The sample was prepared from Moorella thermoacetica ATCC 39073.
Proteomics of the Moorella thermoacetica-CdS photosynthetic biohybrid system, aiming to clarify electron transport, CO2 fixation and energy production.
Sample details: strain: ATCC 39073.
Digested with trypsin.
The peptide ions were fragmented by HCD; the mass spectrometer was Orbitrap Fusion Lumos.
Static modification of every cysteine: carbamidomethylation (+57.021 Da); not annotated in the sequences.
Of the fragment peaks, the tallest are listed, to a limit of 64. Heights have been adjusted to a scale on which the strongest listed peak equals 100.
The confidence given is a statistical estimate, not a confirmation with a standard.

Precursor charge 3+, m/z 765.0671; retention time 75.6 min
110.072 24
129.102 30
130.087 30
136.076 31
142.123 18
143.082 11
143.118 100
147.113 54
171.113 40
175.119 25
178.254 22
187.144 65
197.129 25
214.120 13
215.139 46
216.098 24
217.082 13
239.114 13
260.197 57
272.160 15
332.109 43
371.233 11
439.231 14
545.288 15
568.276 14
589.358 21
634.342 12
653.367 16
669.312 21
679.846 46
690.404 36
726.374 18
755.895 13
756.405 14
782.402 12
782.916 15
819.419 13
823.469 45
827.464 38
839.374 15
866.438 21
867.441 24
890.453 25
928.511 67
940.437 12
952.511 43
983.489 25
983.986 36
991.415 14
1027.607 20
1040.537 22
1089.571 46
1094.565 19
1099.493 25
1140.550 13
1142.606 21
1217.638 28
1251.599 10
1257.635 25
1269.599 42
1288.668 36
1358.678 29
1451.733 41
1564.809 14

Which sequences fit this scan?
ITIGESQIYAQHEGLTLYTR (prob. 99%)

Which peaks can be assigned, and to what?
H immonium = 110.072, Y immonium = 136.076, y1 = 175.119, a2 = 187.144, b2-H2O = 197.129, b2 = 215.139, internal TIG = 272.160, y3 = 439.231, y9^2+ = 545.288, y5 = 653.367, y12^2+ = 726.374, y13^2+ = 782.916, y7 = 823.469, y15^2+ = 890.453, y8 = 952.511, y17^2+ = 983.489, y17^2+ iso1 = 983.986, y9 = 1089.571, y10 = 1217.638, y11 = 1288.668, y12 = 1451.733, y13 = 1564.809

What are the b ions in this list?
b2.

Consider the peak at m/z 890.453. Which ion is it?
Peak m/z 890.453 -> y15^2+: the last 15 residues (SQIYAQHEGLTLYTR), charge 2+.

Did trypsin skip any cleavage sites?
No, none.